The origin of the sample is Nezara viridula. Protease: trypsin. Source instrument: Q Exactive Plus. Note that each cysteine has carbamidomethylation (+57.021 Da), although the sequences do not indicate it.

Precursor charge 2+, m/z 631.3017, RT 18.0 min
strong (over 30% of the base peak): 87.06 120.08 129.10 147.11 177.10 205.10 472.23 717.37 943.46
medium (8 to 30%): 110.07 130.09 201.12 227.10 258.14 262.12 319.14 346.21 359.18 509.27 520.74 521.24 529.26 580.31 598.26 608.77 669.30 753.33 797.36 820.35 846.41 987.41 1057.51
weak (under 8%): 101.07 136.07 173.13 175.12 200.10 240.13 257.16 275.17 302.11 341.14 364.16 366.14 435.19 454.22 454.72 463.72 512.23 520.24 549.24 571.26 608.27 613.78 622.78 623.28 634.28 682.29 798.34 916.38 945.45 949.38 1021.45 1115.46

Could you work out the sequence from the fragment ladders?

Precursor record: m/z 631.3017 | charge 2+ | neutral mass 1260.589 Da.

y-ion ladder, read starting at the C-terminus, from H2O plus a proton (19.018):
y1 147.11: +128.09 = K
y2 275.17: +128.06 = Q
y3 346.21: +71.04 = A
y4 509.27: +163.06 = Y
y5 580.31: +71.04 = A
y6 717.37: +137.06 = H
y7 846.41: +129.04 = E
y8 943.46: +97.05 = P
y9 1057.51: +114.05 = N
Last y ion to MH+: 204.09 = a gap (could be F + G, in either order)

Series: b; read from: N-terminus; start: a proton (1.007):
b2 205.10: +204.09 = a gap (could be F + G, in either order)
b3 319.14: +114.04 = N
b ion 682.29: +363.15 = a gap (residues unknown)
b ion 753.33: +71.04 = A

Result: [gap 204.09]NPEHAYAQK, incomplete where a mass is shown.

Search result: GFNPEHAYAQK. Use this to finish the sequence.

204.09: GF, 204.090 by calculation
Its calculated mass is 1260.589 Da, and the precursor gives 1260.589.

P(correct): 99%
Assigned peaks:
mz,ion
87.06,imm. N
101.07,imm. Q
110.07,imm. H
120.08,imm. F
129.10,y1-H2O
130.09,y1-NH3
136.07,imm. Y
147.11,y1
177.10,a2
200.10,internal AQ
205.10,b2
227.10,internal PE
257.16,y2-H2O
258.14,y2-NH3
262.12,internal FN
275.17,y2
302.11,b3-NH3
319.14,b3
341.14,internal NPE
346.21,y3
359.18,y6²⁺
364.16,internal PEH
463.72,y8-NH3²⁺
472.23,y8²⁺
509.27,y4
520.24,y9-H2O²⁺
520.74,y9-NH3²⁺
529.26,y9²⁺
549.24,b10-H2O²⁺
580.31,y5
598.26,internal PEHAY
622.78,prec-NH3²⁺
623.28,prec-NH3²⁺ isotope
669.30,internal PEHAYA
682.29,b6
717.37,y6
753.33,b7
846.41,y7
943.46,y8
1057.51,y9